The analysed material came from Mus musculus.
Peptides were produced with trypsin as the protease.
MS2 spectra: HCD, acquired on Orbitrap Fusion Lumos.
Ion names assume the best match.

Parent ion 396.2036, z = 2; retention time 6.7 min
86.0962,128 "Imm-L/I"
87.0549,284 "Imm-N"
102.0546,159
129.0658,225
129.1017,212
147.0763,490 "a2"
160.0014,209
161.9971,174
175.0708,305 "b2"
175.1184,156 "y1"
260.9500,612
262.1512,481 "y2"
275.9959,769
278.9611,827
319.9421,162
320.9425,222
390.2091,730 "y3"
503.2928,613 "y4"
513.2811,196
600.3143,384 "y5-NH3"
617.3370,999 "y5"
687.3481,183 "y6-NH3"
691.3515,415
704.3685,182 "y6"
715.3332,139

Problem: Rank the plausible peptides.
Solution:
1. SSNLQSR 0.99

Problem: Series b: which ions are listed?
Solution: b2.

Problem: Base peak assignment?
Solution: Peak m/z 617.3370 -> y5: the last 5 residues (NLQSR), charge 1+.

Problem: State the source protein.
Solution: LIM domain-binding protein 3 (Ldb3, Q9JKS4), residues 264 to 270; number of other genes with the same peptide: 1.

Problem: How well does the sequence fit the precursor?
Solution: The error is -0.9 ppm, given a calculated m/z of 396.2039.